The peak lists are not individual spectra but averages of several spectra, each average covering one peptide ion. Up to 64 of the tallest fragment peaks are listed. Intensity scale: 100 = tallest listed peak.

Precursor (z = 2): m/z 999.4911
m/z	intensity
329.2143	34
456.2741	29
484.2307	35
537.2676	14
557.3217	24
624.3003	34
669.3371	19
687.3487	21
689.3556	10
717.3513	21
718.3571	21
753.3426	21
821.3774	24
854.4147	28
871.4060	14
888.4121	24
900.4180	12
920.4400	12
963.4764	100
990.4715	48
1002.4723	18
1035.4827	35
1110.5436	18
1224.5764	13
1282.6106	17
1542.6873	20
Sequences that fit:
1. VTGVVTC[Carbamidomethyl]GNFPLESSFQR (99%)
PTMs: carbamidomethylation on C7
Elemental formula: C87H136N24O28S
Share of listed intensity explained: 65%
Cleavages seen: 10 of 17
Stretches of unproven order: V1-V4, P11-L12, S15-R18
Fragment matches:
329.2143	34	?
456.2741	29	b5
484.2307	35	?
537.2676	14	y4
557.3217	24	b6
624.3003	34	y5
669.3371	19	?
687.3487	21	?
689.3556	10	a7
717.3513	21	b7
718.3571	21	?
753.3426	21	y6
821.3774	24	y14(2+)
854.4147	28	?
871.4060	14	?
888.4121	24	b9
900.4180	12	?
920.4400	12	?
963.4764	100	y8
990.4715	48	precursor-18(2+)
1002.4723	18	?
1035.4827	35	b10
1110.5436	18	y9
1224.5764	13	y10
1282.6106	17	?
1542.6873	20	y13

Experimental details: Source species: Zea mays. The experiment used CID for fragmentation.